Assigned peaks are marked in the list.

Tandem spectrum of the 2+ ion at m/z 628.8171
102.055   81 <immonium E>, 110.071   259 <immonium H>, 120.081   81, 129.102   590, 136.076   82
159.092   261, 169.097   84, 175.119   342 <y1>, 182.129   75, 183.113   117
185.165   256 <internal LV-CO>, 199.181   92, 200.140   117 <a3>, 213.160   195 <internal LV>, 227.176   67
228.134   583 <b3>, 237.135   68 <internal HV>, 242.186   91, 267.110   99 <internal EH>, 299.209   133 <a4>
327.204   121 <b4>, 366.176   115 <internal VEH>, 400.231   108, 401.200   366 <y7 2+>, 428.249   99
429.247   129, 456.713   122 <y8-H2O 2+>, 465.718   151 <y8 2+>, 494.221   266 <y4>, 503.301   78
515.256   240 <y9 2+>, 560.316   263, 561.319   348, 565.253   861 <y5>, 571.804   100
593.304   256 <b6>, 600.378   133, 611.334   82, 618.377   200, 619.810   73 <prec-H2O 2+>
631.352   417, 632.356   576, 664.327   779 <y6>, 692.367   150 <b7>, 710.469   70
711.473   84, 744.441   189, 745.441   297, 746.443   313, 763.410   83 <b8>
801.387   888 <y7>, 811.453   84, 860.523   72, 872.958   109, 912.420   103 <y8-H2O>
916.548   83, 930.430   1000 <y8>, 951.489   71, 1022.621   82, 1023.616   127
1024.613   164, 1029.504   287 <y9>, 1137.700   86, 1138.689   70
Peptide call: GGLVEHVAGMMR
Confidence in the match: 99%
Molecular formula: C52H89N17O15S2 | Calculated mass: 1255.6165 Da | Intensity explained: 57% | Protein match: Metal dependent phosphohydrolase (Amuc_0847, B2UQE5) | Measured neutral mass: 1255.620 Da | Order not fixed by the main ion series: G1-L3, G9-M11

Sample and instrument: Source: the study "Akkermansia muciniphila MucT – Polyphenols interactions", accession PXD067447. The origin of the sample is Akkermansia muciniphila ATCC BAA-835. Sample conditions: strain: MucT (ATCC BAA-835); material: cells; medium: basal medium; treatment: vehicle control; time: 21 h. Digestion enzyme: trypsin. Instrument = Orbitrap Exploris 480; fragmentation = HCD.